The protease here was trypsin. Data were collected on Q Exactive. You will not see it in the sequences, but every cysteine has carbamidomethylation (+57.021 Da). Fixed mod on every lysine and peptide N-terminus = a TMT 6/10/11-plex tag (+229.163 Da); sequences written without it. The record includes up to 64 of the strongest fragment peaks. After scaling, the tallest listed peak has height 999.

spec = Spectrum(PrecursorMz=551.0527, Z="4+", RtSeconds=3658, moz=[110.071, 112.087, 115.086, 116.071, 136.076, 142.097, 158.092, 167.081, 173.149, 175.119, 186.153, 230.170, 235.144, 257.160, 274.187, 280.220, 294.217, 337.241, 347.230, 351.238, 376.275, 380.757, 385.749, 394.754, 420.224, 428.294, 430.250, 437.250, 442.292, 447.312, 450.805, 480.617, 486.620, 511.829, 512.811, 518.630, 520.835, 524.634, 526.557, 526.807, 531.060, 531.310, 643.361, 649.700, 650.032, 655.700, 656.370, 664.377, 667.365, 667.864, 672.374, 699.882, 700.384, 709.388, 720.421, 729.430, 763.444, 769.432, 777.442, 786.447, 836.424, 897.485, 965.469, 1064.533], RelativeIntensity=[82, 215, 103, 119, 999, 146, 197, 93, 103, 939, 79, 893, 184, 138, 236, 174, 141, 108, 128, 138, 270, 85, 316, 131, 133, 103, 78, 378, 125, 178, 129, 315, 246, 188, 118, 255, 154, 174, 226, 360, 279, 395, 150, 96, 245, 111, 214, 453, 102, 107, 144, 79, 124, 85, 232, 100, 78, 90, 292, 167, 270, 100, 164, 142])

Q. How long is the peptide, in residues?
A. Residue count: 14.

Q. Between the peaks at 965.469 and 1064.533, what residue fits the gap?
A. The gap equals 99.064 and corresponds to valine (V), which has a residue mass of 99.068.

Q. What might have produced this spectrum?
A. KNS[Phospho]LRVEGDNIYVR [0.99]

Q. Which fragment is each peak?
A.
| m/z | ion |
|---|---|
| 112.087 | immonium R-NH3 |
| 136.076 | immonium Y |
| 158.092 | y1-NH3 |
| 175.119 | y1 |
| 230.170 | intact tag |
| 257.160 | y2-NH3 |
| 274.187 | y2 |
| 294.217 | b1++ |
| 351.238 | b2++ |
| 385.749 | b3-H3PO4++ |
| 420.224 | y3-NH3 |
| 437.250 | y3 |
| 442.292 | b4-H3PO4++ |
| 526.557 | p-H3PO4++++ |
| 526.807 | p-H3PO4++++ iso1 |
| 664.377 | y5 |
| 667.365 | y11++ |
| 667.864 | y11++ iso1 |
| 720.421 | b9-H3PO4++ |
| 777.442 | b10-H3PO4++ |
| 836.424 | y7 |
| 965.469 | y8 |
| 1064.533 | y9 |

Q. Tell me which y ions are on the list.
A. y1, y2, y3, y5, y7, y8, y9 and y11.

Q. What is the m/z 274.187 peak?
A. The peak at m/z 274.187 is the ion y2, which here means the last 2 residues (VR), charge 1+.

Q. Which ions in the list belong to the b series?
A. b1 and b2.

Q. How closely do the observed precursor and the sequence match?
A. By calculation the m/z is 551.0516, which means an error of +2.1 ppm.